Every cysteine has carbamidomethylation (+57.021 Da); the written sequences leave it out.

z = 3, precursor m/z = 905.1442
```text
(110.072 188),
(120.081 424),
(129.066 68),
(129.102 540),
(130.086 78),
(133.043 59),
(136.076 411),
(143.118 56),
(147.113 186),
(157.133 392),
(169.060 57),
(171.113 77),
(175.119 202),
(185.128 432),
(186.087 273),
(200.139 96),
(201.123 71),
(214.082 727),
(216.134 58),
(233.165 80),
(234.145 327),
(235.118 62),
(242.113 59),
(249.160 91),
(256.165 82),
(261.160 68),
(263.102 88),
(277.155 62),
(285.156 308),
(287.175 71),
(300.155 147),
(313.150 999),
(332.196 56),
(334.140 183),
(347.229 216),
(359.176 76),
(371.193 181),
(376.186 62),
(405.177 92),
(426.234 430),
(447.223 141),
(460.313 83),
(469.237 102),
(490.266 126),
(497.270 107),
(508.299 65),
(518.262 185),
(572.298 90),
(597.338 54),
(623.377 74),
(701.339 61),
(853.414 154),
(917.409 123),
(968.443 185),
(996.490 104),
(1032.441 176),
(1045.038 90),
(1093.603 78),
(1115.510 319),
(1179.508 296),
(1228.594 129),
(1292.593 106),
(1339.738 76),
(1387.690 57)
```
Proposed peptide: (fo)-GQVLAKPGSINPHTDFTAEVYILSK, probable
Calculated mass: 2712.4123 Da; Precursor error: -0.6 ppm; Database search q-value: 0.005; Protein match: Elongation factor Tu (tuf1, Q79G84); Residues: 292-316
Fragment assignments:
* 313.15 = b3
* 214.08 = b2
* 129.10 = y1-18
* 185.13 = internal LA
* 426.23 = b4
* 120.08 = imm F
* 136.08 = imm Y
* 157.13 = internal LA-28
* 234.15 = y2
* 285.16 = a3
* 186.09 = a2
* 347.23 = y3
* 110.07 = imm H
* 147.11 = y1
* 300.16 = internal AEV
* 497.27 = b5
* 996.49 = b19^2+
* 469.24 = internal PGSIN
* 200.14 = internal AK
* 249.16 = internal YI-28
* 1045.04 = y19^2+
* 263.10 = internal DF
* 460.31 = y4
* 130.09 = y1-17
* 1093.60 = b11
* 623.38 = y5
* 201.12 = internal SI
* 277.16 = internal YI
* 235.12 = internal PH
* 242.11 = internal PGS
* 216.13 = y2-18

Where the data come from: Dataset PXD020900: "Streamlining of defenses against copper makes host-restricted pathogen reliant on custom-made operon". The analysed material came from Bordetella bronchiseptica. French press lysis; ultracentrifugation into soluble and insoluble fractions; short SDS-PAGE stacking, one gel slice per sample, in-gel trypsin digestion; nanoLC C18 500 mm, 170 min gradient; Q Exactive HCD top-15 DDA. Experimental condition: material: cells; medium: Stainer-Scholte medium. Proteins were digested with trypsin. Analysis was carried out on Q Exactive.